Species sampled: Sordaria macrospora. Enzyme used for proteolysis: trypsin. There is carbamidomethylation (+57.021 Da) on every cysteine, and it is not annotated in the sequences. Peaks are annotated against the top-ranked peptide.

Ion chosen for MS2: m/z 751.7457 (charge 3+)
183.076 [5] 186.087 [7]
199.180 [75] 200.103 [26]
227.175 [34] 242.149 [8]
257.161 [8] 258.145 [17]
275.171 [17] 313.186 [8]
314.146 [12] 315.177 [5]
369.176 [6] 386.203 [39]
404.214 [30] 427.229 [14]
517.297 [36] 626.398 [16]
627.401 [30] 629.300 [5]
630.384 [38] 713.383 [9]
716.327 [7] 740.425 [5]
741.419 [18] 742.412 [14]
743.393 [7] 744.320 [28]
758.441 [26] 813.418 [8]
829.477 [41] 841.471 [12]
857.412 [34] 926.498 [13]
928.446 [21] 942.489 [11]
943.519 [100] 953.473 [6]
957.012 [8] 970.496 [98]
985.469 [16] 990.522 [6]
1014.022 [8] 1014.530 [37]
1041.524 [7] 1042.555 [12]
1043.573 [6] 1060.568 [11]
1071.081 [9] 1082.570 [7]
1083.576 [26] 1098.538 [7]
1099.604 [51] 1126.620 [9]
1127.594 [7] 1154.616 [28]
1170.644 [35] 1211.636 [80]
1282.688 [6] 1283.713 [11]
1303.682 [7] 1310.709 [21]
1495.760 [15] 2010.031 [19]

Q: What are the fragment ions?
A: y2 +QK (275.171); y3 +E (404.214); y4 +I (517.297); y5 +L (630.384); y6 +Q (758.441); y7 +A (829.477); y8 +N (943.519); y10 +GV (1099.604); y11 +A (1170.644); y18²⁺ (1014.022); b2 +LL (227.175); b8 (970.496); b9 +L (1083.576); b10 +A (1154.616); b11 +G (1211.636); b12 +V (1310.709); y2-H2O (257.161); y2-NH3 (258.145); y3-H2O (386.203); y6-H2O (740.425); y6-NH3 (741.419); y8-NH3 (926.498); y18-NH3 (2010.031); b8-NH3 (953.473); a2 (199.180); a10 (1126.620); int(NA) (186.087); int(AQ) (200.103); int(QL) (242.149); int(AQL) (313.186); int(NAQ) (314.146); int(NAQL) (427.229)

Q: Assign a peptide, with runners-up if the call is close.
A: LLDSQRQELAGVNAQLIEQK
Match confidence: 99%
Other possibilities: nothing close

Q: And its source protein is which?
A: histidine kinase (SMACR_00616, A0A8S8ZHC5), residues 129 to 148.

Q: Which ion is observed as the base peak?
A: At m/z 943.519 the ion is y8, which denotes the last 8 residues (NAQLIEQK), charge 1+.

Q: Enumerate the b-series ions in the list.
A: b2, b8, b9, b10, b11 and b12.